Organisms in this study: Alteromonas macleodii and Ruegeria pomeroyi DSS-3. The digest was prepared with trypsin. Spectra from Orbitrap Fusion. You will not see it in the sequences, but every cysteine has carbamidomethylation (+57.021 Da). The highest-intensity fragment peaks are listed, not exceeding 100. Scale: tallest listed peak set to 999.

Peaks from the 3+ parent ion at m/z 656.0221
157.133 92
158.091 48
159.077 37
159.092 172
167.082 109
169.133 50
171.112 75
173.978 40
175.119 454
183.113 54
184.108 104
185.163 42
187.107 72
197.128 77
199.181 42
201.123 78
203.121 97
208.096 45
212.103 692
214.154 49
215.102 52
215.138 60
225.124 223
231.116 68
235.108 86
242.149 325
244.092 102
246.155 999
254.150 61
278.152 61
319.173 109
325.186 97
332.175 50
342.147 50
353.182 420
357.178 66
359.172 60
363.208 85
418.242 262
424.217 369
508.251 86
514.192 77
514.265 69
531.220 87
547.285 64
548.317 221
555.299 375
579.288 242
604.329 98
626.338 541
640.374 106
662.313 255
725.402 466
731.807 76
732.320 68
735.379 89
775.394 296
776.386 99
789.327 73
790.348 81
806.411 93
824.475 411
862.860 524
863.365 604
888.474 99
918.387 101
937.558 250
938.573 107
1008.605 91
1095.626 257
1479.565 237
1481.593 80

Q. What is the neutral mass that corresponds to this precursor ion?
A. Take the m/z, subtract 1.00728, multiply what remains by 3, and you get 1965.044 Da.

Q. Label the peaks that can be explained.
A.
158.09: y1-NH3
175.12: y1
244.09: internal GDA
254.15: b3
278.15: y5 2+
319.17: y3
357.18: internal GDAL
359.17: internal PNF
363.21: y7 2+
418.24: y4
531.22: internal PNFGD
548.32: y11 2+
555.30: y5
626.34: y6
640.37: y13 2+
725.40: y7
824.48: y8
937.56: y9
1008.61: y10
1095.63: y11

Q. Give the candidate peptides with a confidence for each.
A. GVPNFGDALSALVVAHVSGR, 99%

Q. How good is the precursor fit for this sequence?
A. +0.6 ppm, based on a calculated m/z of 656.0217.

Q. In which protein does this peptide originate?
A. ExoV domain protein (SPO2019, Q5LRV4, Ruegeria pomeroyi), residues 16 to 35.